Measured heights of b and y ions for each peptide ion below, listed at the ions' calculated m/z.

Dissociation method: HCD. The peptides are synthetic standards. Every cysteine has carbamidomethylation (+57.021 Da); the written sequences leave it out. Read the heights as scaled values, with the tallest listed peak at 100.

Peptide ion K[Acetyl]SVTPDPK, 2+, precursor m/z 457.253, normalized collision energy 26
(147.113,5.0) <y1>
(244.166,100.0) <y2>
(258.145,14.0) <b2>
(357.213,14.0) <b3>
(359.193,1.0) <y3>
(456.245,11.0) <y4>
(458.261,27.0) <b4>
(557.293,10.0) <y5>
(656.361,16.0) <y6>
(670.341,18.0) <b6>
(743.393,15.0) <y7>

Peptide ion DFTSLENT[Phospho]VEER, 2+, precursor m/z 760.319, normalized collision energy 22
(175.119,16.0) <y1>
(263.103,39.0) <b2>
(304.162,32.0) <y2>
(364.150,50.0) <b3>
(433.204,52.0) <y3>
(451.182,16.0) <b4>
(532.273,16.0) <y4>
(564.266,25.0) <b5>
(629.272,100.0) <y10(2+)>
(693.309,14.0) <b6>
(827.329,64.0) <y6>
(956.372,87.0) <y7>
(1069.456,67.0) <y8>
(1156.488,83.0) <y9>
(1257.536,30.0) <y10>

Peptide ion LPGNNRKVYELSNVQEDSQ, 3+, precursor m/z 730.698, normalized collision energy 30
(147.076,100.0) <y1>
(211.144,4.0) <b2>
(234.108,77.0) <y2>
(349.135,11.0) <y3>
(382.208,2.0) <b4>
(440.262,3.0) <b8(2+)>
(478.178,7.0) <y4>
(521.793,3.0) <b9(2+)>
(586.315,13.0) <b10(2+)>
(606.237,7.0) <y5>
(642.857,13.0) <b11(2+)>
(652.353,3.0) <b6>
(686.373,11.0) <b12(2+)>
(705.305,1.0) <y6>
(743.394,58.0) <b13(2+)>
(780.448,4.0) <b7>
(792.928,67.0) <b14(2+)>
(856.958,45.0) <b15(2+)>
(879.516,6.0) <b8>
(904.942,2.0) <y15(2+)>
(921.479,25.0) <b16(2+)>
(961.964,3.0) <y16(2+)>
(978.992,43.0) <b17(2+)>
(990.474,2.0) <y17(2+)>
(1022.508,24.0) <b18(2+)>
(1039.001,4.0) <y18(2+)>
(1042.579,4.0) <b9>
(1171.622,6.0) <b10>
(1284.706,5.0) <b11>
(1371.738,3.0) <b12>